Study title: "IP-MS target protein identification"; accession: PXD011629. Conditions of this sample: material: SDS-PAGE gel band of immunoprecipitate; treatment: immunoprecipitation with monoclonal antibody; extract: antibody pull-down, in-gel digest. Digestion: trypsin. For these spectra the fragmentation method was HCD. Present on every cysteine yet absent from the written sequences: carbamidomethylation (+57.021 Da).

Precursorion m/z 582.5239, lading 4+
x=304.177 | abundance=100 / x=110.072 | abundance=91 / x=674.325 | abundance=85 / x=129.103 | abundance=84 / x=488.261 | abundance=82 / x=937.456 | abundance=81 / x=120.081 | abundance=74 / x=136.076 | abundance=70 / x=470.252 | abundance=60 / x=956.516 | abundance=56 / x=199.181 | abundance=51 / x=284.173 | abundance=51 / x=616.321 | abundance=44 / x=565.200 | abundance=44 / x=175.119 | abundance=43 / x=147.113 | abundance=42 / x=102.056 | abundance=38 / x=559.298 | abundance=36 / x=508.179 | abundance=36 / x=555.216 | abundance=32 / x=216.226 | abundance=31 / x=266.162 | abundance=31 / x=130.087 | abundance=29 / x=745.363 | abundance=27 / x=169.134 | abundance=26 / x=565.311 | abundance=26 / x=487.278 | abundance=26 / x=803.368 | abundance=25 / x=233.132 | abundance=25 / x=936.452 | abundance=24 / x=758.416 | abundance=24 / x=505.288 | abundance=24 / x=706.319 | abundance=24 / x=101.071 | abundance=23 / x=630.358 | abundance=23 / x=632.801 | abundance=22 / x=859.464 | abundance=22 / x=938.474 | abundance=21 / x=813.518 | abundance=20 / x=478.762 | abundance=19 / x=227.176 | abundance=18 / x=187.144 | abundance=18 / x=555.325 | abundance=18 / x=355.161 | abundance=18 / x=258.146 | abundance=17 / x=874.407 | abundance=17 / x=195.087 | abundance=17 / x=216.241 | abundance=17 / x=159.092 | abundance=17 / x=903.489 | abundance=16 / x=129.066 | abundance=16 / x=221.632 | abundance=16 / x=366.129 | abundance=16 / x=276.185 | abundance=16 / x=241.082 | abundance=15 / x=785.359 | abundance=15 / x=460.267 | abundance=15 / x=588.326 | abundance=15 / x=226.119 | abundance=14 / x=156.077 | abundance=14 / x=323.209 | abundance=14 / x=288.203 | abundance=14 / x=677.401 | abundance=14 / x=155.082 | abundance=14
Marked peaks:
* 101.071 = imm. Q
* 102.056 = imm. E
* 110.072 = imm. H
* 120.081 = imm. F
* 129.066 = internal AG
* 129.103 = y1-H2O
* 130.087 = y1-NH3
* 147.113 = y1
* 266.162 = y2-H2O
* 276.185 = a2
* 284.173 = y2
* 304.177 = b2
* 460.267 = a4
* 470.252 = b4-H2O
* 488.261 = b4
* 559.298 = y5
* 588.326 = a5
* 616.321 = b5
* 632.801 = b10++
* 674.325 = y6
* 706.319 = b11++
* 745.363 = b6
* 785.359 = y7-H2O
* 803.368 = y7
* 874.407 = b7
Candidate: RFPSQEEFKDM(ox)IEDAGFHK
How sure: 0.99
Runners-up: none found
Formula: C103H151N27O33S; Share of listed intensity explained: 51%; Backbone bonds with an ion: 12 of 18; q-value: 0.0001; Taxon: Homo sapiens; Order taken from the database: R1-F2, P3-S4, F8-D10, A15-F17